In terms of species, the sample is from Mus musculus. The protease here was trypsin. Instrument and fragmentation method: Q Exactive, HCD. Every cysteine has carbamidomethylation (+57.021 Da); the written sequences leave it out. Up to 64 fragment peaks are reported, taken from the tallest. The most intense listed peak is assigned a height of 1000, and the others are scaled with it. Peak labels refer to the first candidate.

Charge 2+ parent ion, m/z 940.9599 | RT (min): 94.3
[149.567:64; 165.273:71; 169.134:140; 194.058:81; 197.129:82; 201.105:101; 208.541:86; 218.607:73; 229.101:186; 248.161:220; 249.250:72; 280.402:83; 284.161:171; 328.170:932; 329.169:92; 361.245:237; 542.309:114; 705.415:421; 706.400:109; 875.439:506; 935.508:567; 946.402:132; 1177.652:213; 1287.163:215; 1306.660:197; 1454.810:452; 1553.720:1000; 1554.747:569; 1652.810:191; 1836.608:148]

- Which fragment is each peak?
  248.16,y2 +TK
361.25,y3 +L
705.42,y7
935.51,y9 +TE
1652.81,y15
875.44,y16^2+ +P
229.10,b2 +MP
328.17,b3 +V
946.40,b8
201.11,a2
169.13,PV-28 internal
197.13,PV internal
284.16,PVS internal

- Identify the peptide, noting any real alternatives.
  * MPVSCEELTEGSSLLTK	0.99

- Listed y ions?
  y2, y3, y7, y9, y15 and y16.

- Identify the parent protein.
  Integrin alpha-L (Itgal, P24063), residues 837 to 853.